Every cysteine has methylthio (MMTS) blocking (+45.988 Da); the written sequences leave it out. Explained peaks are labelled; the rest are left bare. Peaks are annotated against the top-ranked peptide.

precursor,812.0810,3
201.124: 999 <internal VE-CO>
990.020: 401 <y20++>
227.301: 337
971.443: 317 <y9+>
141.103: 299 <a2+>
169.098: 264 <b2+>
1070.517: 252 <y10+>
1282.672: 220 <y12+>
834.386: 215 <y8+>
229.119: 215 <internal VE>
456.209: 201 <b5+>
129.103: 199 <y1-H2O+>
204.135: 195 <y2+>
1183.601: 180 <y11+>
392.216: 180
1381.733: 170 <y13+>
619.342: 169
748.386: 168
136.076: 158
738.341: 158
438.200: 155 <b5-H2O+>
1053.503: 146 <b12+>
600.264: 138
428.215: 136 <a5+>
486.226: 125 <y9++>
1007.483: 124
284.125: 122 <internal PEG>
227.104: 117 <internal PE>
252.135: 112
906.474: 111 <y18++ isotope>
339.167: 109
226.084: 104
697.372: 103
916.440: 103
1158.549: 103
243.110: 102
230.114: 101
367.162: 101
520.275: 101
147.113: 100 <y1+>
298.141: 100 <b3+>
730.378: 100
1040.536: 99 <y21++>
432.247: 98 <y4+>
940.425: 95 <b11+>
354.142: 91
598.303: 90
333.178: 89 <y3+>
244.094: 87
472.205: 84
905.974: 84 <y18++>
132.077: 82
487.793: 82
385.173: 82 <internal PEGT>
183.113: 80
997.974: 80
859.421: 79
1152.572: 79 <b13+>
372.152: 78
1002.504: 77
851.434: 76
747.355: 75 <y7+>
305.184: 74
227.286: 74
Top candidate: APEGTPAAGGMLVVIVHSAEDVEGK (99%)
Modified residues: none; Elemental formula: C105H172N28O36S; Monoisotopic mass: 2433.2210 Da; Bonds covered: 17 of 24; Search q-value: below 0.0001; Observed mass: 2433.221 Da; Order not shown by the fragments: A1-P2, P6-A7, A8-M11, A19-D21

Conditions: The biological source of the sample is Arabidopsis thaliana. Enzymatic digestion was performed using trypsin. Tandem mass spectra were obtained on Orbitrap Exploris 480 by means of HCD fragmentation.